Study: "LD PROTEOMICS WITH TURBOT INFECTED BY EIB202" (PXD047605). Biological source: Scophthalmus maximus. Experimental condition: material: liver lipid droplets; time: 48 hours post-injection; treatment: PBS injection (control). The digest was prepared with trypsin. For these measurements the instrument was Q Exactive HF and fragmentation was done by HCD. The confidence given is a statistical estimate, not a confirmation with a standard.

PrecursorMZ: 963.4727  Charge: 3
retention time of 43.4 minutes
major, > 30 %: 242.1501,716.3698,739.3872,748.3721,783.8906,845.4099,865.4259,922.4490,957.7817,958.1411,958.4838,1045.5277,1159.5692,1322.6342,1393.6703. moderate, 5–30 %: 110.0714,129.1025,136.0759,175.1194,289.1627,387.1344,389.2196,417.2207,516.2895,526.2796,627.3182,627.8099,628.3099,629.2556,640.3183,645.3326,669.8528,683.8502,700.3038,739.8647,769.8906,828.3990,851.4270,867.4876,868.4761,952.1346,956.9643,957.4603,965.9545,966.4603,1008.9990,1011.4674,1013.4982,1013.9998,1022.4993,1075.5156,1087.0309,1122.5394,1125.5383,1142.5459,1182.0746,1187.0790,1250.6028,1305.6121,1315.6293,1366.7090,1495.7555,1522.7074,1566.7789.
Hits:
1. IQFHNVKPEC[Carbamidomethyl]LEAYNSLEAEVQNR (near certain)
Elemental formula: C125H194N36O41S
Calculated monoisotopic mass: 2887.3923 Da
Precursor mass error: +1.4 ppm
Backbone bonds with an ion: 20 of 23
Observed mass: 2887.396 Da
Order not shown by the fragments: I1-Q2, P8-C10
Matched peaks: 845.4099 [y7] | 958.4838 [y8] | 1159.5692 [y10] | 1045.5277 [y9] | 716.3698 [y6] | 783.8906 [b13 2+] | 739.3872 [b6] | 1322.6342 [y11] | 957.7817 [prec-NH3 3+] | 748.3721 [b12 2+] | 1393.6703 [y12] | 865.4259 [b14 2+] | 242.1501 [b2] | 922.4490 [b15 2+] | 645.3326 [y5] | 516.2895 [y4] | 966.4603 [b16 2+ isotope] | 957.4603 [prec-H2O 3+] | 867.4876 [b7] | 417.2207 [y3] | 965.9545 [b16 2+] | 640.3183 [b5] | 1522.7074 [y13] | 683.8502 [b11 2+] | 1087.0309 [b18 2+] | 387.1344 [PEC[Carbamidomethyl] internal] | 526.2796 [b4] | 1142.5459 [y10-NH3] | 828.3990 [y7-NH3] | 1250.6028 [y21 2+] | 1182.0746 [y20 2+] | 1013.9998 [b17-NH3 2+] | 956.9643 [b16-H2O 2+] | 627.3182 [b10 2+] | 1075.5156 [y18 2+] | 1011.4674 [y17 2+] | 1022.4993 [b17 2+] | 1495.7555 [b12] | 1305.6121 [y11-NH3] | 175.1194 [y1] | 1187.0790 [b20 2+] | 1122.5394 [b19 2+] | 1013.4982 [b17-H2O 2+] | 1566.7789 [b13] | 389.2196 [b3] | 289.1627 [y2] | 628.3099 [y5-NH3] | 1315.6293 [y22-NH3 2+] | 136.0759 [imm. Y] | 739.8647 [b12-NH3 2+] | 110.0714 [imm. H] | 1366.7090 [b11]